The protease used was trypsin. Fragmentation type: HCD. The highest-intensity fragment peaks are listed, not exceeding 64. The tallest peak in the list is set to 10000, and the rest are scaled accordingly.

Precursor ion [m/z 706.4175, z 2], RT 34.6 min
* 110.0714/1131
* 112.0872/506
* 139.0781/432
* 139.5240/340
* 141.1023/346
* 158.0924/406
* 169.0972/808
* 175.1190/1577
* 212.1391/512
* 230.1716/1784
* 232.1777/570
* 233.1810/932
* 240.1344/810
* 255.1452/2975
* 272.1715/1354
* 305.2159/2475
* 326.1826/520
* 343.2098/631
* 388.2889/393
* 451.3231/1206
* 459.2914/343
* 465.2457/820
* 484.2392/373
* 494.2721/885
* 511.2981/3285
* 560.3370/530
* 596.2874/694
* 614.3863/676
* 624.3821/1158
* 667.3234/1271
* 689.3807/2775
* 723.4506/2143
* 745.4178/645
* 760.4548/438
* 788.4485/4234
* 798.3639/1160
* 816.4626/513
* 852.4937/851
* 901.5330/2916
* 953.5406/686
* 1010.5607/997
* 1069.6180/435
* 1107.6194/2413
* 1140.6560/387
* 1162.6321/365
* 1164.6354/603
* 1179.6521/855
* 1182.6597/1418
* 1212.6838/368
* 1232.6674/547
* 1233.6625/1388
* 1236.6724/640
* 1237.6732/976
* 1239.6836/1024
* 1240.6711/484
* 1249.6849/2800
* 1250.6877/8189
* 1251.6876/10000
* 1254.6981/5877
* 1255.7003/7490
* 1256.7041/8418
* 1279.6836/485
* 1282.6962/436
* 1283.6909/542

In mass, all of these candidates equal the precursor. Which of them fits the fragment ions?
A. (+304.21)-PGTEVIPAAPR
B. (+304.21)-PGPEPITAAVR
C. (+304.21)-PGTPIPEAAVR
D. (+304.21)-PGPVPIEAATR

Choose A, (+304.21)-PGTEVIPAAPR. Compare the matched b and y ions: 16 for A, 4 for B, 6 for C and 4 for D.

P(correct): 0.99
Labelled peaks: imm. R-NH3 (112.0872), y1-NH3 (158.0924), y1 (175.1190), int. PAA (240.1344), y2-NH3 (255.1452), y2 (272.1715), cleaved tag (305.2159), y3-NH3 (326.1826), y3 (343.2098), b2 (459.2914), y5-NH3 (494.2721), y5 (511.2981), b3 (560.3370), y6 (624.3821), b4 (689.3807), y7 (723.4506), a5 (760.4548), b5 (788.4485), y8 (852.4937), b6 (901.5330), y9 (953.5406), y10 (1010.5607), b8 (1069.6180), b9 (1140.6560)